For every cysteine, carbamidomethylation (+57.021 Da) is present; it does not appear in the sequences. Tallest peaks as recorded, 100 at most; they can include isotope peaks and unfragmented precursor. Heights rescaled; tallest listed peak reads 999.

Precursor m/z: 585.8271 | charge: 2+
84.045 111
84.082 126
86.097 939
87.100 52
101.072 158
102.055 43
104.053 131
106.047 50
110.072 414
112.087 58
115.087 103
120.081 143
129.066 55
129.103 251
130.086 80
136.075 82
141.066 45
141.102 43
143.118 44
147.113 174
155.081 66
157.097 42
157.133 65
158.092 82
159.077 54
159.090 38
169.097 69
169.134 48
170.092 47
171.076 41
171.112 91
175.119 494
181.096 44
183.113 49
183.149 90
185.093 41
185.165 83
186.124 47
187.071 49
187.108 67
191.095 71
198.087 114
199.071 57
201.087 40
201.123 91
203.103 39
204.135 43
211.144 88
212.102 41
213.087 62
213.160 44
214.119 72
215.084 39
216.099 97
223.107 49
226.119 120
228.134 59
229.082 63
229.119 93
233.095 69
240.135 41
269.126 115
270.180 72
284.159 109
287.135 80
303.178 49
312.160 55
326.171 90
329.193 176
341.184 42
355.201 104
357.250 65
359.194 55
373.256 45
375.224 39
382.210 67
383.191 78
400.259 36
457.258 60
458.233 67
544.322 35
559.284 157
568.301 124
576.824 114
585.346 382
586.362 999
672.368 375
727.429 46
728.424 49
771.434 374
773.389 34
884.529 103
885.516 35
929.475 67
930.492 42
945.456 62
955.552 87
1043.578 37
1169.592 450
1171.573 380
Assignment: QSAIVLTEPGR
ID confidence: 99%
Other candidates: -
Mass error: -0.7 ppm
Matched intensity: 35%
Source protein: Actinorhodin polyketide putative beta-ketoacyl synthase 1 (SRIMR7_02395, A0ABY3YSM3)
Organism: Streptomyces rimosus
Observed mass: 1169.640 Da
Peptide ends: one end was not made by the enzyme
Residues the ladder does not order: Q1-S2, P9-G10
Fragment annotation:
mz,ion
175.119,y1
329.193,y3
458.233,y4
559.284,y5
672.368,y6
771.434,y7
884.529,y8
955.552,y9
216.099,b2
287.135,b3
158.092,y1-NH3
198.087,b2-H2O
199.071,b2-NH3
269.126,b3-H2O
382.210,b4-H2O
383.191,b4-NH3
101.072,a1
576.824,p-H2O(2+)
84.045,immonium E-H2O
86.097,immonium L/I
102.055,immonium E
112.087,immonium R-NH3
87.100,immonium L/I isotope

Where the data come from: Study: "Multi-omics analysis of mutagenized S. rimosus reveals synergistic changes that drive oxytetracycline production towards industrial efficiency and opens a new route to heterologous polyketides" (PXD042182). The material is from Streptomyces rimosus subsp. rimosus. Experimental condition: material: cells. Protease for the digest: trypsin. Measured on Q Exactive HF. The peak lists were processed by MaxQuant, which moves fragments of known charge to their 1+ m/z.